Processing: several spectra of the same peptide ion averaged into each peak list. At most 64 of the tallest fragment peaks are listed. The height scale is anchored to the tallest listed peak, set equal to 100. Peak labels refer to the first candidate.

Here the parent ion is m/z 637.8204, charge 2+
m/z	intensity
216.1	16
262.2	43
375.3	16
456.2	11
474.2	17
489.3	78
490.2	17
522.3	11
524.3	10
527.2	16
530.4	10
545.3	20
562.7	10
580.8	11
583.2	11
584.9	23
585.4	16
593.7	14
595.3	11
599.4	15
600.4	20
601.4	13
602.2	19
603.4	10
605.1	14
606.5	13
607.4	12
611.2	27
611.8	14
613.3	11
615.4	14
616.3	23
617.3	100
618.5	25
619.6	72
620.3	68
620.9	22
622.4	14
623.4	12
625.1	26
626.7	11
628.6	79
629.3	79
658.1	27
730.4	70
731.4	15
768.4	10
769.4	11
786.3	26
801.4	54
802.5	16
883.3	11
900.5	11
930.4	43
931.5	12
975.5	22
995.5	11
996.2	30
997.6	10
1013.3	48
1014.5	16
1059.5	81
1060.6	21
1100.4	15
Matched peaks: 262.2 y2, 375.3 y3, 489.3 y4, 617.3 y5, 730.4 y6, 801.4 y7, 930.4 y8, 1059.5 y9, 530.4 y9++, 216.1 b2, 474.2 b4, 545.3 b5, 658.1 b6, 786.3 b7, 900.5 b8, 1013.3 b9, 1100.4 b10, 456.2 b4-H2O, 527.2 b5-H2O, 768.4 b7-H2O, 883.3 b8-NH3, 995.5 b9-H2O, 628.6 precursor-H2O++, 490.2 y4 13C, 731.4 y6 13C, 802.5 y7 13C, 931.5 y8 13C, 1060.6 y9 13C
Match: SQEEALQNLSR
Probability: 0.99
Other possibilities: none in contention
Molecular formula: C51H87N17O21
Cleavages seen: 9 of 10
Organism: Schizosaccharomyces pombe
Residues whose order the peaks leave open: S1-Q2

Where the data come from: The sample was prepared from Schizosaccharomyces pombe. Fragment ions were generated by CID. Fragment masses are of low resolution, good to about 0.5 m/z.